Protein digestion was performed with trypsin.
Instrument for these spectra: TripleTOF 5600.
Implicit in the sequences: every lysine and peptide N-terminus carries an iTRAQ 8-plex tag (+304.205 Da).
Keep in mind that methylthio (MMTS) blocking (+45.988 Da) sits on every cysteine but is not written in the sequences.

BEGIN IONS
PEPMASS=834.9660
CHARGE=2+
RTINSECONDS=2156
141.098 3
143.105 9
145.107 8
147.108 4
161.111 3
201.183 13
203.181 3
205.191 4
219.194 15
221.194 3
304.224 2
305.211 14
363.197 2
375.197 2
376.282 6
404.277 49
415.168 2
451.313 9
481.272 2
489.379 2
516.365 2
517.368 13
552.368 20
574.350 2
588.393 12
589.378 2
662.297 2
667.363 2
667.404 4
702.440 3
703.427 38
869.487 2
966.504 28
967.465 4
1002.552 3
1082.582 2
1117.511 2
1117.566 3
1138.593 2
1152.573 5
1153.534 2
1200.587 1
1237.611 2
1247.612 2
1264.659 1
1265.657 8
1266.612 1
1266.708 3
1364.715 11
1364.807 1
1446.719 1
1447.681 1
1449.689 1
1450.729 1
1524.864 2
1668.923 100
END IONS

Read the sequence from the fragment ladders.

The 2+ precursor ion, m/z 834.9660, has neutral mass 1667.917 Da.

The y series is read from the C-terminus and starts from water plus a proton (19.018):
y1 451.313: +432.295 = K(+304.21)
y2 552.368: +101.055 = T
y3 667.404: +115.036 = D
y 966.504: +299.100 = a gap, left open
y 1152.573: +186.069 = a mass that would fit W, or A + D, or E + G
y 1265.657: +113.084 = L/I
The last y ion falls 403.27 short of MH+, which corresponds to V with the terminal +304.21

Beginning at a proton (1.007), read the b ions from the N-terminus:
b1 404.277: +403.270 = V with the terminal +304.21
b2 517.368: +113.091 = L/I
b3 588.393: +71.025 = A
b4 703.427: +115.034 = D
b 1002.552: +299.125 = a gap, left open
b 1117.566: +115.014 = D
Step from the last b ion to MH+ less water: 533.35 = a mass that would fit K(+304.21) + T

Combined: VLAD[299.125]DTK. These steps give only the mass of each gap. L stands for leucine or isoleucine, which have the same mass.

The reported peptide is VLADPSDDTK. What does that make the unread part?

PSD accounts for the 299.125 gap (calc. 299.112).
Peptide mass: 1667.919 Da (calculated).

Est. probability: 99%
Labelled peaks: 305.211 intact tag | 376.282 a1 | 404.277 b1 | 451.313 y1 | 489.379 a2 | 517.368 b2 | 552.368 y2 | 588.393 b3 | 667.404 y3 | 703.427 b4 | 869.487 b6-H2O | 966.504 y6 | 1002.552 b7 | 1117.566 b8 | 1152.573 y8 | 1200.587 b9-H2O | 1265.657 y9 | 1668.923 p